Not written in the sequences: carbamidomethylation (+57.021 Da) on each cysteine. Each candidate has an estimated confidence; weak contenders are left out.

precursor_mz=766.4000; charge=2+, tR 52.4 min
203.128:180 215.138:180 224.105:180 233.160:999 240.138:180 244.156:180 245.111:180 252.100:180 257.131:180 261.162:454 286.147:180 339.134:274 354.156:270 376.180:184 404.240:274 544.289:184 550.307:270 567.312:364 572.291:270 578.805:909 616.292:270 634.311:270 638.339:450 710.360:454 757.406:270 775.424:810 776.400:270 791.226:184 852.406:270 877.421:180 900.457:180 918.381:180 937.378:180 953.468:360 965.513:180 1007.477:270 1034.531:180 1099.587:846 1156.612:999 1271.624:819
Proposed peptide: IFDGPNIHAYSLGK
Match confidence: very likely
Elemental formula: C71H106N18O20 | Theoretical neutral mass: 1530.7831 Da | Bond coverage: 6 of 13 | Observed mass: 1530.785 Da | Stretches of unproven order: I1-F2, P5-I7, Y10-K14
Explained peaks:
567.312	y5
638.339	y6
775.424	y7
1099.587	y10
550.307	y10++
1156.612	y11
578.805	y11++
1271.624	y12
261.162	b2
376.180	b3
877.421	b8-NH3
757.406	precursor-H2O++

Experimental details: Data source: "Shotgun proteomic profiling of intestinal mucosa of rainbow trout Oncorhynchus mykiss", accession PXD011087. Sample species: Oncorhynchus mykiss. Posterior intestinal mucosa scraped, pooled from 3 fish, lysed in urea/thiourea/CHAPS buffer, FASP digestion with trypsin/Lys-C, iRT peptides spiked; microflow C18 LC on TripleTOF 5600+, information-dependent acquisition (Top-40) for library, SWATH for quantification. Experimental condition: material: posterior intestinal mucosa; treatment: Yersinia ruckeri biotype 1 (CSF007-82) bath exposure; time: 3 days post exposure; extract: FASP tryptic digest. Digested with trypsin. The measurements were made on TripleTOF 5600.